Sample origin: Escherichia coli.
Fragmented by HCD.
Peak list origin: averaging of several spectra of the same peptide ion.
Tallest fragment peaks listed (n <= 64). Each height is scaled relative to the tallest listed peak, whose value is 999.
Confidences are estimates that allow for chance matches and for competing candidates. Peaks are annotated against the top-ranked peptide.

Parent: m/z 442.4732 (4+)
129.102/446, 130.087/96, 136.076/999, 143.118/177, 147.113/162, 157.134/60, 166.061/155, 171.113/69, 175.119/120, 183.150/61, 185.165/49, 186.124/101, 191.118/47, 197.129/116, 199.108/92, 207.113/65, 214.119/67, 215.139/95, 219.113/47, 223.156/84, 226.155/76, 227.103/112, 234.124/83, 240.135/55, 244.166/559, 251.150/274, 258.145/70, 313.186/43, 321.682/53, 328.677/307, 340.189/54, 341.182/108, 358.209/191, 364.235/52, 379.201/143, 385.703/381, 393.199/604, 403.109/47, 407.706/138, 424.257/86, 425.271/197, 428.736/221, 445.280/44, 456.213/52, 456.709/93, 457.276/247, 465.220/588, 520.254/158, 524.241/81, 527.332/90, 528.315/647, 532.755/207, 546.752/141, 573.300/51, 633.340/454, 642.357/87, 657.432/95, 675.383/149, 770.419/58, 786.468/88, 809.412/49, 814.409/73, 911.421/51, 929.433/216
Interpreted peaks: y1-H2O = 129.10; y1-NH3 = 130.09; imm(Y) = 136.08; int(AV-CO) = 143.12; y1 = 147.11; int(AV) = 171.11; int(VN-CO) = 186.12; int(FA-CO) = 191.12; int(VN) = 214.12; int(FA) = 219.11; y2-H2O = 226.16; y2 = 244.17; b5^2+ = 321.68; y3-NH3 = 341.18; y3 = 358.21; int(N[Deamidated]GDD) = 403.11; b7^2+ = 407.71; b8-H2O^2+ = 456.21; b8-NH3^2+ = 456.71; y4 = 457.28; b8^2+ = 465.22; b4 = 527.33; y5 = 528.32; b9^2+ = 546.75; b5 = 642.36; y6 = 675.38; b7 = 814.41; b8-H2O = 911.42; b8 = 929.43
Candidates:
#1 KRLEN[Deamidated]GDDYFAVNPK, probability 99%
Calculated monoisotopic mass: 1765.8635 Da | Matched intensity: 54% | Species: Escherichia coli